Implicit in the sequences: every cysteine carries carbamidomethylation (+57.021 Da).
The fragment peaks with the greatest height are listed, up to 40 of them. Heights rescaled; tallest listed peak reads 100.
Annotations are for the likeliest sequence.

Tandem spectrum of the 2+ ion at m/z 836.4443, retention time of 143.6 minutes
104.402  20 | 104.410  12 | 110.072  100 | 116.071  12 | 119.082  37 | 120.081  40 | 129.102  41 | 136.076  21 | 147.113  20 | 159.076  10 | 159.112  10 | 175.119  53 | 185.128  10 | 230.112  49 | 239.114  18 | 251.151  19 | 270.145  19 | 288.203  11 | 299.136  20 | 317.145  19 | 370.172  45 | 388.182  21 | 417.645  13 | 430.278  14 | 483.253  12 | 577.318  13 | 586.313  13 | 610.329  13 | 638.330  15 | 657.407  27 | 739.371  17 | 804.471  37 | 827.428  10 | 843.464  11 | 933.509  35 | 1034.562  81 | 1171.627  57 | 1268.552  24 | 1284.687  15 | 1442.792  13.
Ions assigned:
175.119,y1
288.203,y2
430.278,y4
657.407,y7
804.471,y8
933.509,y9
1034.562,y10
1171.627,y11
586.313,y11 2+
1284.687,y12
1442.792,y14
230.112,b2
317.145,b3
388.182,b4
638.330,b6
739.371,b7
577.318,y11-H2O 2+
299.136,b3-H2O
370.172,b4-H2O
483.253,b5-H2O
610.329,a6
827.428,precursor-H2O 2+
159.076,SA internal
185.128,AL internal
239.114,HT internal
251.151,LH internal
110.072,Imm-H
120.081,Imm-F
Candidate: TQSALHTEFGGIAALR - confident
Modifications: none
Monoisotopic mass: 1670.8740 Da
Error: +0.0 ppm
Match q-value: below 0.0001
Species: Bordetella bronchiseptica
Neutral mass: 1670.874 Da

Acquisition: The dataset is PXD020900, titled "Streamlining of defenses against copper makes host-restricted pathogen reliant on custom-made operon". The sample was prepared from Bordetella bronchiseptica. Recorded for this sample: material: cells; medium: Stainer-Scholte medium. Enzyme: trypsin. The experiment used Q Exactive as its mass spectrometer.